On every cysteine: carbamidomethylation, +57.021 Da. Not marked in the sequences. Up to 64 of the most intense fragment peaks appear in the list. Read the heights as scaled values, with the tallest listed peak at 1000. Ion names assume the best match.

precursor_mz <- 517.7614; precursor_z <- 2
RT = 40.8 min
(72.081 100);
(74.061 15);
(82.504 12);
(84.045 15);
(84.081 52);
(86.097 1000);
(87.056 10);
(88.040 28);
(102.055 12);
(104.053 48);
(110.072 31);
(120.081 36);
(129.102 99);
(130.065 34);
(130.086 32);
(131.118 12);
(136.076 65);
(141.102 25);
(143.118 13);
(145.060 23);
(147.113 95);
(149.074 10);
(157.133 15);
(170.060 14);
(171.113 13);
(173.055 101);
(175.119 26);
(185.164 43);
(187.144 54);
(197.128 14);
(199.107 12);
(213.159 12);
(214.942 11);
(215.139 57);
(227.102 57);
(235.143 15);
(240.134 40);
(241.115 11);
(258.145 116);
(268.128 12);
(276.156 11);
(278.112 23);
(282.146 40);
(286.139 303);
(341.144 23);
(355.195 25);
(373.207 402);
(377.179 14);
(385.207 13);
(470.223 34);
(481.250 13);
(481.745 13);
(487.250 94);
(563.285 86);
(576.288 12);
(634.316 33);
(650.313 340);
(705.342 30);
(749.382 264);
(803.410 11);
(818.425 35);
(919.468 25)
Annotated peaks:
y1 +K 147.113
y2 +E 276.156
y3 +P 373.207
y4 +N 487.250
y5 +Y 650.313
y6 +V 749.382
b2 +DG 173.055
b3 +L 286.139
b4 +V 385.207
y1-H2O 129.102
y1-NH3 130.086
y3-H2O 355.195
y4-NH3 470.223
b3-H2O 268.128
a1 88.040
a2 145.060
a3 258.145
int GL-CO 143.118
int GL 171.113
int LV-CO 185.164
int PE-CO 199.107
int LV 213.159
int PE 227.102
int YN 278.112
int NPE 341.144
int VYN 377.179
immonium V 72.081
immonium E-H2O 84.045
immonium K-NH3 84.081
immonium L/I 86.097
immonium N 87.056
immonium E 102.055
immonium Y 136.076
Peptide candidates:
1. DGLVYNPEK	0.99
PTMs: none
Elemental formula: C46H71N11O16
Bond coverage: 7 of 8
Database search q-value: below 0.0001
Protein: chitinase (100117528, A0A7M7H4J2)
Organism: Nasonia vitripennis
Measured neutral mass: 1033.508 Da
Residues the ladder does not order: D1-G2

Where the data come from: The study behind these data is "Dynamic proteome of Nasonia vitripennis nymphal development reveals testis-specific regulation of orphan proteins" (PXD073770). The specimen is from Nasonia vitripennis. enzyme=trypsin. The instrument in this experiment was Q Exactive HF.